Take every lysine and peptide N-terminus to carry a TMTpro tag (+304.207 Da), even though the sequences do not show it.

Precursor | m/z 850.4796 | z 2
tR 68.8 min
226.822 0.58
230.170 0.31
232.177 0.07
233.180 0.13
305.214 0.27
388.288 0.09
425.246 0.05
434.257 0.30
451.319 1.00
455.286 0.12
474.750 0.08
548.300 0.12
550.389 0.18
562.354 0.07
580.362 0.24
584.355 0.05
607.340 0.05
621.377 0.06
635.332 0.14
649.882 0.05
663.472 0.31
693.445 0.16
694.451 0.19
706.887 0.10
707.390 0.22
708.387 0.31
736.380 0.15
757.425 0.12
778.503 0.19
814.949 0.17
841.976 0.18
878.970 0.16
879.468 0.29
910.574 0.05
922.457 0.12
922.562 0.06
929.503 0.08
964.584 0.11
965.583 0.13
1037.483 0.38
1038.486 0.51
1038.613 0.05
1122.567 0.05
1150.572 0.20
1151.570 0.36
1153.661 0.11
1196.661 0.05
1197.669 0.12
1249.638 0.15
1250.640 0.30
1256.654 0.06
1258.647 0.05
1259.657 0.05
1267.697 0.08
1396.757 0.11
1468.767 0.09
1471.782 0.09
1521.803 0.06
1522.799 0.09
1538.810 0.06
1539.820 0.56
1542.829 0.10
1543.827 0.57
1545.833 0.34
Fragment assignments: y1 = 451.319; y2 = 550.389; y3 = 663.472; y4 = 778.503; y5 = 964.584; b1 = 434.257; b2 = 548.300; b3 = 635.332; b4 = 736.380; b5 = 922.457; b6 = 1037.483; b7 = 1150.572; b8 = 1249.638; a3 = 607.340; a4 = 708.387; a7 = 1122.567; tag ion = 305.214; y5 isotope = 965.583
Candidates, best first: {"ENSTWDLVK": "99%"}
PTMs: only the fixed ones
Formula: C64[13C]14H124N14[15N]4O23
Mass error: +0.5 ppm
Share of listed intensity explained: 36%
Source protein: Proline iminopeptidase (pip, Q6MHR0)
Organism: Bdellovibrio bacteriovorus
Order not shown by the fragments: none

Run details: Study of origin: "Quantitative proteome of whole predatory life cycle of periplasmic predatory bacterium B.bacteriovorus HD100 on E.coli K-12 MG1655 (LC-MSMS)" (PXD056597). Organism: Bdellovibrio bacteriovorus HD100. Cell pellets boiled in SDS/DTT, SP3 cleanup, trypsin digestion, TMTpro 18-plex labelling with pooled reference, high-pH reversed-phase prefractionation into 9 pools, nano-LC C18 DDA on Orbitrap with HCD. The sample: strain: HD100 and K-12 MG1655; material: cell pellet; genotype: wild type; medium: Ca/HEPES buffer. Digested with trypsin. Data acquired on Orbitrap Fusion Lumos.